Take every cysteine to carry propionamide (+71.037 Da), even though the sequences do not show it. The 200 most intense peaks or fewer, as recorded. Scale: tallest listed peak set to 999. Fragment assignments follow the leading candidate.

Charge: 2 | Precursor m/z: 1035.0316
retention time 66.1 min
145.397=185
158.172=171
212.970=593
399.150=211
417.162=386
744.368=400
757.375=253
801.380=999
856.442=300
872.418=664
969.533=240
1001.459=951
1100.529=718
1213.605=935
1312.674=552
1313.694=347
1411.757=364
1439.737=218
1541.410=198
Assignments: y8 (744.37); y9 (801.38); y10 (872.42); y11 (1001.46); y12 (1100.53); y13 (1213.61); y14 (1312.67); y15 (1411.76); b4 (417.16); b7 (757.38); b8 (856.44); b9 (969.53); b4-H2O (399.15)
Likeliest peptide: ADTEIQVVLVEAGPETGGAGR (90%)
Monoisotopic mass: 2068.0437 Da
Mass error: +2.4 ppm
Share of listed intensity explained: 80%
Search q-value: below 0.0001
Source protein: Protein amnionless (AMN, F1MQD9)
Protein positions: 308-328
Precursor neutral mass: 2068.049 Da
Order not shown by the fragments: A1-E4, I5-Q6, P14-R21

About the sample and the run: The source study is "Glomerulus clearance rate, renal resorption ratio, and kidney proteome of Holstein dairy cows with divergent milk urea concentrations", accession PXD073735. Taxon: Bos taurus. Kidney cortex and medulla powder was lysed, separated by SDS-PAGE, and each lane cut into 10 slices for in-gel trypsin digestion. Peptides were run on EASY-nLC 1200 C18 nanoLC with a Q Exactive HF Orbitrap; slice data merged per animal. The proteins underwent trypsin digestion. Instrument used: Q Exactive HF.